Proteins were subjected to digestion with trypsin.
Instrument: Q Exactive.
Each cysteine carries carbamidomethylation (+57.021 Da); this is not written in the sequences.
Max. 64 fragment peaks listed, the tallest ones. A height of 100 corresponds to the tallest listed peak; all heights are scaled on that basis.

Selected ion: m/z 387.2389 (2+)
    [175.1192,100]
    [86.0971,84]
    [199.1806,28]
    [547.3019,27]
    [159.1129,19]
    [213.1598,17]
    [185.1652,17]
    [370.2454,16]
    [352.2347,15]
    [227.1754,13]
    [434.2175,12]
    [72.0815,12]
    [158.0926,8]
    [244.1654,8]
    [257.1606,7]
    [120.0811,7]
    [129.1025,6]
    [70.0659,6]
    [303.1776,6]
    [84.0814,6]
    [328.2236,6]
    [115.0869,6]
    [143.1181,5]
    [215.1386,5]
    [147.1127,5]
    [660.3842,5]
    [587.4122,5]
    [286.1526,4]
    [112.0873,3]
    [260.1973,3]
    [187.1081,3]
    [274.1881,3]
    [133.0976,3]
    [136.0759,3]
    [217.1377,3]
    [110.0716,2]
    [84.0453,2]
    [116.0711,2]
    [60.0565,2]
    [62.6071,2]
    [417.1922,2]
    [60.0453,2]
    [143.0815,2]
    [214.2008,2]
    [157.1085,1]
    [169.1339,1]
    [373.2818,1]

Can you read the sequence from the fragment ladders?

The precursor has m/z 387.2389 and charge 2+, which gives a neutral mass of 772.463 Da.

The y-ion series, read from the C-terminus, with a start of 19.018 (water plus a proton):
y1 175.1192: +156.1014 = R
y? 303.1776: +128.0584 = a gap consistent with Q, or A + G
y? 434.2175: +131.0399 = M
y? 547.3019: +113.0844 = L/I
y? 660.3842: +113.0823 = L/I
Step from the last y ion to MH+: 113.09 = L/I

Sequence with mass gaps: LLLM[128.0584 Da]R. L is written for L/I.

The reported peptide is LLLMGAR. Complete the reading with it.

GA accounts for the 128.0584 gap (calc. 128.059).
Its calculated mass is 772.463 Da, and the precursor gives 772.463.

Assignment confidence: almost certain, 99%
Peak labels: 86.10 L/I immonium | 112.09 R-NH3 immonium | 157.11 y1-H2O | 158.09 y1-NH3 | 175.12 y1 | 199.18 a2 | 227.18 b2 | 286.15 y3-NH3 | 303.18 y3 | 417.19 y4-NH3 | 434.22 y4 | 547.30 y5 | 660.38 y6